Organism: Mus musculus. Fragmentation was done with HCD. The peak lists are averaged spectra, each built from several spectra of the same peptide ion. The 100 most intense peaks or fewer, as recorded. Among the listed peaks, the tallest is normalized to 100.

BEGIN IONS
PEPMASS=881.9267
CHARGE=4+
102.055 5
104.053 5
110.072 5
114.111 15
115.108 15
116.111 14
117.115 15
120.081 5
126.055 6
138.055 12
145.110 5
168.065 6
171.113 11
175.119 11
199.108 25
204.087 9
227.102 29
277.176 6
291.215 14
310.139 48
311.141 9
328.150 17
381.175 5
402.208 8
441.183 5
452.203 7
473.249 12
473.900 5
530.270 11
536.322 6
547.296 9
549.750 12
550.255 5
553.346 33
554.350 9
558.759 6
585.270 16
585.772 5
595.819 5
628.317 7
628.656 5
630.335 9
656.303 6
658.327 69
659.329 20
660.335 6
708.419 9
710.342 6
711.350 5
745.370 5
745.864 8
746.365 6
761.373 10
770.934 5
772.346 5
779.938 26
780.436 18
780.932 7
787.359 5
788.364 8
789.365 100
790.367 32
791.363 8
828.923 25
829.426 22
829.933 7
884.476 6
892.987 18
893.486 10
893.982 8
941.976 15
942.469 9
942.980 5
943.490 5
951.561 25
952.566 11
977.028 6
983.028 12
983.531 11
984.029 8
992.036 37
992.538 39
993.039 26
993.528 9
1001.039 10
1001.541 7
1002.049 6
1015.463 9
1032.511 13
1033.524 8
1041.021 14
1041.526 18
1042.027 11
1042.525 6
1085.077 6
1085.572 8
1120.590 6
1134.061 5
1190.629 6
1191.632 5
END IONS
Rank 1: [iTRAQ4plex]-EQAGQMPETAAGEPTPEPPRTSS[Phospho]PTSLPPLAR
Confidence: fair, 80%
Next best: [iTRAQ4plex]-EQAGQMPETAAGEPTPEPPRTS[Phospho]SPTSLPPLAR (speculative, 15%); [iTRAQ4plex]-EQAGQMPETAAGEPTPEPPRT[Phospho]SSPTSLPPLAR (speculative, 5%)
These differ only in where the modification sits.
Protein match: Eukaryotic translation initiation factor 4 gamma 3 (Eif4g3, Q80XI3); Position in protein: 245-276; Protein's organism: Mus musculus
Assigned peaks under the best match:
102.055	E immonium
104.053	M immonium
114.111	reporter
115.108	reporter
116.111	reporter
117.115	reporter
145.110	cleaved tag
171.113	int(PT-CO)
175.119	y1
199.108	int(PT)
227.102	int(PE)
277.176	y5^2+
310.139	int(PET-H2O)
311.141	int(PET-H2O) 13C
328.150	int(PET)
402.208	b2
473.249	b3
530.270	b4
536.322	y5-NH3
553.346	y5
554.350	y5 13C
628.317	y17^3+
628.656	y17^3+ 13C
630.335	a5
658.327	b5
659.329	b5 13C
660.335	b5 13C2
761.373	a6
772.346	b6-NH3
779.938	y15-H3PO4^2+
780.436	y15-H3PO4^2+ 13C
780.932	y15-H3PO4^2+ 13C2
789.365	b6
790.367	b6 13C
791.363	b6 13C2
828.923	y15^2+
829.426	y15^2+ 13C
829.933	y15^2+ 13C2
892.987	y17-H3PO4^2+
893.486	y17-H3PO4^2+ 13C
893.982	y17-H3PO4^2+ 13C2
941.976	y17^2+
942.469	y17^2+ 13C
942.980	y17^2+ 13C2
943.490	y17^2+ 13C3
951.561	y9
952.566	y9 13C
992.036	y19-H3PO4^2+
992.538	y19-H3PO4^2+ 13C
993.039	y19-H3PO4^2+ 13C2
993.528	y19-H3PO4^2+ 13C3
1015.463	b8
1032.511	y19-NH3^2+
1041.021	y19^2+
1041.526	y19^2+ 13C
1042.027	y19^2+ 13C2
1042.525	y19^2+ 13C3
1085.077	y21-H3PO4^2+
1085.572	y21-H3PO4^2+ 13C
1120.590	y22-H3PO4^2+
1134.061	y21^2+